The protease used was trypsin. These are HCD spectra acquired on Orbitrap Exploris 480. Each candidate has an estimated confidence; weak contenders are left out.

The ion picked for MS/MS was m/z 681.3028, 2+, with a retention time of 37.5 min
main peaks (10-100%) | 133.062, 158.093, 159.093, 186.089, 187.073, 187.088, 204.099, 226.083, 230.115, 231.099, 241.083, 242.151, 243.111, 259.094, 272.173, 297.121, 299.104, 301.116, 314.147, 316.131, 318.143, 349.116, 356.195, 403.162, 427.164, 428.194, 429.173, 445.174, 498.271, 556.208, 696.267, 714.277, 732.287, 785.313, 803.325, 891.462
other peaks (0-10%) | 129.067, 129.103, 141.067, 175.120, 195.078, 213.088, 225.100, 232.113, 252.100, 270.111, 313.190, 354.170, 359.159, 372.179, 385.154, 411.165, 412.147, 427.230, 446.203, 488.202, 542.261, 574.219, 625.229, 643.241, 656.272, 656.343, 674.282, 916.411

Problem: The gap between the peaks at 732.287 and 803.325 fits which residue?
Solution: gap=71.038; residue=alanine (A); residue mass=71.037

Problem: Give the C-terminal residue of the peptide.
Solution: N, asparagine.

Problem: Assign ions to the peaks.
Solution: y1 = 133.062 | y2 = 204.099 | y3 = 318.143 | y4 = 446.203 | b2 = 259.094 | b3 = 445.174 | b4 = 574.219 | b6 = 732.287 | b7 = 803.325 | b8 = 916.411 | y2-H2O = 186.089 | y2-NH3 = 187.073 | y3-NH3 = 301.116 | y4-H2O = 428.194 | y4-NH3 = 429.173 | y5-NH3 = 542.261 | b2-H2O = 241.083 | b3-H2O = 427.164 | b4-H2O = 556.208 | b5-H2O = 643.241 | b6-H2O = 714.277 | b7-H2O = 785.313 | a2 = 231.099 | int(SAA) = 230.115 | int(LQ) = 242.151 | int(QN) = 243.111 | int(ALQ) = 313.190 | int(QNA) = 314.147 | int(EW) = 316.131 | int(LQN) = 356.195 | int(ESAA) = 359.159 | int(WES-H2O) = 385.154 | int(WES) = 403.162 | int(ALQN) = 427.230 | immonium W = 159.093

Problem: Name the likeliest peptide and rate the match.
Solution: EEWESAALQNAN [0.99]

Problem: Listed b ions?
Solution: b2, b3, b4, b6, b7 and b8.

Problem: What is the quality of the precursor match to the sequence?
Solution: Theoretical m/z = 681.3020, thus error = +1.1 ppm.

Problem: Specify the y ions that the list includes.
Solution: y1, y2, y3 and y4.